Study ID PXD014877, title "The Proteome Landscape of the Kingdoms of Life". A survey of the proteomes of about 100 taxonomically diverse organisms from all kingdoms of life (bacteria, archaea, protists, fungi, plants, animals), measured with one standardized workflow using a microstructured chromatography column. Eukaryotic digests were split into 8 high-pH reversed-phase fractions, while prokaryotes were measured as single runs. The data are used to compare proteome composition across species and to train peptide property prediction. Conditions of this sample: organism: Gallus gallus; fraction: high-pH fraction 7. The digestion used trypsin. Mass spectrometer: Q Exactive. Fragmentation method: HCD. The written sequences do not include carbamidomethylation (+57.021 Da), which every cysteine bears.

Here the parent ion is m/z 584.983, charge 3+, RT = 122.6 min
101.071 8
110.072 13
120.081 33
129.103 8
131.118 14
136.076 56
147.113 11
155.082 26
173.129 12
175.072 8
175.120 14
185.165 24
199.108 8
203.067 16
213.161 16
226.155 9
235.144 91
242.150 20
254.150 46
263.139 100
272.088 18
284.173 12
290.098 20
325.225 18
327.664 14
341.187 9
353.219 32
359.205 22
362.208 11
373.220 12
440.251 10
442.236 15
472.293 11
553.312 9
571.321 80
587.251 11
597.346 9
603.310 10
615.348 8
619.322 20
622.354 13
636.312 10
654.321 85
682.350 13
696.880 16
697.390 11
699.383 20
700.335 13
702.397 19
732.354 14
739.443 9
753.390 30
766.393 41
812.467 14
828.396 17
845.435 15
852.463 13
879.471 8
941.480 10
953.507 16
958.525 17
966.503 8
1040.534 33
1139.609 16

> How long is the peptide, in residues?
Residue count: 15.

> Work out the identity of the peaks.
175.120 y1 +R | 373.220 y3 +PT | 571.321 y5 +PT | 699.383 y6 +Q | 812.467 y7 +L | 242.150 b2 +LQ | 828.396 b7 | 941.480 b8 +L | 553.312 y5-H2O | 682.350 y6-NH3 | 341.187 y6-H2O 2+ | 101.071 Q immonium

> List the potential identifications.
LQPESCLLLQPTPTR
Confidence in the match: 99%
Not ruled out: none

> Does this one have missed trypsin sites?
Count: 0.

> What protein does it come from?
UTP20 small subunit processome component (UTP20, A0A8V0YC22, Gallus gallus), residues 2066 to 2080.

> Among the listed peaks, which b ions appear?
b2, b7 and b8.